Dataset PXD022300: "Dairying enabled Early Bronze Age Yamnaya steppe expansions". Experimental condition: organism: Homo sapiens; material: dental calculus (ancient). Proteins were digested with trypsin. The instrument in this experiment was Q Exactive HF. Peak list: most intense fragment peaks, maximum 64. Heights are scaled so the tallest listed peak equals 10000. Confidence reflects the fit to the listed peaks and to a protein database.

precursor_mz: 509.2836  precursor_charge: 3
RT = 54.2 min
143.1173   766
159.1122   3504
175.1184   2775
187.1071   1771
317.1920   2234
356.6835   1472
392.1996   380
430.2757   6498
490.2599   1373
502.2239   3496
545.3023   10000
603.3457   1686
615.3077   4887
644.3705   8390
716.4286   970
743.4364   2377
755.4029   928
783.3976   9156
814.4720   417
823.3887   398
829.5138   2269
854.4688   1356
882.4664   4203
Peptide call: TRQ[Deamidated]DLPAVVDLAAR
Posterior probability: 95%
Mods: deamidation on Q3; Monoisotopic mass: 1524.8260 Da; Intensity explained: 82%; Bond coverage: 9 of 13; Measured neutral mass: 1524.829 Da; Stretches of unproven order: T1-D4
Peak identities: 175.1184 [y1], 317.1920 [y3], 356.6835 [b6 2+], 392.1996 [b7 2+], 430.2757 [y4], 502.2239 [b4], 545.3023 [y5], 615.3077 [b5], 644.3705 [y6], 743.4364 [y7], 755.4029 [a7], 783.3976 [b7], 814.4720 [y8], 854.4688 [a8], 882.4664 [b8]